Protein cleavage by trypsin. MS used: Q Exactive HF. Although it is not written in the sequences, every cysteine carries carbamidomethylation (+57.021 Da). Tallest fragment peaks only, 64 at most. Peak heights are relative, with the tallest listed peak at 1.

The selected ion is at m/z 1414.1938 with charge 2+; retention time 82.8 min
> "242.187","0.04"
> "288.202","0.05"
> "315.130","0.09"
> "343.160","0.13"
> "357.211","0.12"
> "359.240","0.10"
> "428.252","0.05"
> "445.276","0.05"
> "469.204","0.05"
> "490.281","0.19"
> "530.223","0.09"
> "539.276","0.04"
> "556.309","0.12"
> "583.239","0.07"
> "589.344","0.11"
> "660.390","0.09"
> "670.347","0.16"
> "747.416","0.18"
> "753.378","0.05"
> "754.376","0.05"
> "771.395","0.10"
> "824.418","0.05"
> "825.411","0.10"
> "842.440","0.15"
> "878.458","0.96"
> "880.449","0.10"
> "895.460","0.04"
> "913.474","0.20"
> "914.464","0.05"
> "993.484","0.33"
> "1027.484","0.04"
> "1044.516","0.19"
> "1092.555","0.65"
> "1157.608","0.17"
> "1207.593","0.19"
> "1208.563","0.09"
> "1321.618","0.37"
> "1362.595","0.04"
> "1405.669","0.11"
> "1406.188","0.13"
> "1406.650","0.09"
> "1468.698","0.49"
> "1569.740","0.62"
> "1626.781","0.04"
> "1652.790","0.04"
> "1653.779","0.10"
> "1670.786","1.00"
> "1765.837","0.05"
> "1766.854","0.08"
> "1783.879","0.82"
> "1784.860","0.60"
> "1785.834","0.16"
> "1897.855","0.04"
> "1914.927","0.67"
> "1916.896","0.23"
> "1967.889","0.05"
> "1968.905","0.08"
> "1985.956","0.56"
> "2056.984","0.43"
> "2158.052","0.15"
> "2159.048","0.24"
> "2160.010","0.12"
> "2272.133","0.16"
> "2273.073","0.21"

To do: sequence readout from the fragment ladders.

Neutral mass 2826.373 Da (precursor m/z 1414.1938, 2+).

Stepping through the y ions from the C-terminus, beginning from water plus a proton (19.018):
y2 288.202: +269.184 = possibly L/I + R
y3 359.240: +71.038 = A
y4 490.281: +131.041 = M
y5 589.344: +99.063 = V
y6 660.390: +71.046 = A
y7 747.416: +87.026 = S
y8 878.458: +131.042 = M
y9 993.484: +115.026 = D
y10 1092.555: +99.071 = V
y11 1207.593: +115.038 = D
y12 1321.618: +114.025 = N
y13 1468.698: +147.080 = F
y14 1569.740: +101.042 = T
y15 1670.786: +101.046 = T
y16 1783.879: +113.093 = L/I
y17 1914.927: +131.048 = M
y18 1985.956: +71.029 = A
y19 2056.984: +71.028 = A
Beyond the last y ion, up to the whole peptide (MH+): 770.40 = an unread stretch

b-ion ladder, read starting at the N-terminus, from a single proton (1.007):
b2 242.187: +241.180 = possibly K + L/I
b3 357.211: +115.024 = D
b4 428.252: +71.041 = A
b5 556.309: +128.057 = Q
b6 670.347: +114.038 = N
b7 771.395: +101.048 = T
b8 842.440: +71.045 = A
b9 913.474: +71.034 = A
b10 1044.516: +131.042 = M
b11 1157.608: +113.092 = L/I

Reading, N- to C-terminus: [241.180]DAQNTAAMLTTFNDVDMSAVMA[269.184] (unresolved stretches are given as masses). Each L may be isoleucine.

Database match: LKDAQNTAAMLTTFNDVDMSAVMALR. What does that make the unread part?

Gap 241.180 -> LK (241.179)
Gap 269.184 -> LR (269.185)
Peptide mass: 2826.371 Da (calculated).

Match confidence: high, 98%
Fragment ions: 1670.786 = y15, 878.458 = y8, 1783.879 = y16, 1914.927 = y17, 1092.555 = y10, 1569.740 = y14, 1985.956 = y18, 1468.698 = y13, 2056.984 = y19, 1321.618 = y12, 993.484 = y9, 2159.048 = y20 13C, 913.474 = b9, 1044.516 = b10, 1207.593 = y11, 490.281 = y4, 747.416 = y7, 1157.608 = b11, 670.347 = b6, 2158.052 = y20, 842.440 = b8, 357.211 = b3, 556.309 = b5, 1405.669 = prec-NH3^2, 589.344 = y5, 771.395 = b7, 825.411 = b8-NH3, 359.240 = y3, 1653.779 = y15-NH3, 315.130 = int DAQ, 660.390 = y6, 1968.905 = y18-NH3, 1766.854 = y16-NH3, 824.418 = b8-H2O, 754.376 = b7-NH3, 1765.837 = y16-H2O, 428.252 = b4, 288.202 = y2, 753.378 = b7-H2O, 895.460 = b9-H2O, 1027.484 = b10-NH3, 242.187 = b2, 539.276 = b5-NH3, 1652.790 = y15-H2O, 1897.855 = y17-NH3